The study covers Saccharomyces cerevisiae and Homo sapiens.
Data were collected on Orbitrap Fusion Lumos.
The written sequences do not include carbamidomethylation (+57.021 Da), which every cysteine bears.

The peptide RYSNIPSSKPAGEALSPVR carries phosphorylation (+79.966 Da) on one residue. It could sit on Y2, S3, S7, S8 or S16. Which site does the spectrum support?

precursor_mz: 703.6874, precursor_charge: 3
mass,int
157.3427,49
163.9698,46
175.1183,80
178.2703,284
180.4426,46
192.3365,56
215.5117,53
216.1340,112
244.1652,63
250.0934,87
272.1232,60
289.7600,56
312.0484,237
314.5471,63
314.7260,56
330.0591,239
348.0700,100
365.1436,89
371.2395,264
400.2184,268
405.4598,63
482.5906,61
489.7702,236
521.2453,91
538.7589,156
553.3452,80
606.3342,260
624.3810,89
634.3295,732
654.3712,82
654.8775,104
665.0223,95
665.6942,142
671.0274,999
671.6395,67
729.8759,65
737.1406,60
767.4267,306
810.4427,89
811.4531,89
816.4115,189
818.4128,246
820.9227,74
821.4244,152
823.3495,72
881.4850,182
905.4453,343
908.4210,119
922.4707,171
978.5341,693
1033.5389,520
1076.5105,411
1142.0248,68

Answer: S16 (RYSNIPSSKPAGEALS(ph)PVR). Judged by b8 at 905.4453, b9 at 1033.5389 and y10 at 1076.5105, the fit is to S16 and not to S8. Localization to S16 is in line with b8 at 905.4453, b9 at 1033.5389 and y10 at 1076.5105; localization to S7 is not. Evidence: b5 at 634.3295, b9 at 1033.5389 and y10 at 1076.5105. Fits S16. Does not fit S3.

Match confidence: confident
Peak identities:
  671.03 precursor-H3PO4+++
  634.33 b5
  978.53 y10-H3PO4
  1033.54 b9
  1076.51 y10
  905.45 b8
  400.22 PSSK internal
  371.24 y3
  606.33 a5
  818.41 b7
  489.77 y10-H3PO4++
  881.49 y9-H3PO4
  538.76 y10++
  908.42 y8
  216.13 SK internal
  521.25 b4
  624.38 y6-H3PO4
  811.45 y8-H3PO4 13C
  365.14 YSN internal
  810.44 y8-H3PO4
  553.35 y5-H3PO4
  175.12 y1
  820.92 b16-H3PO4++
  272.12 PSS internal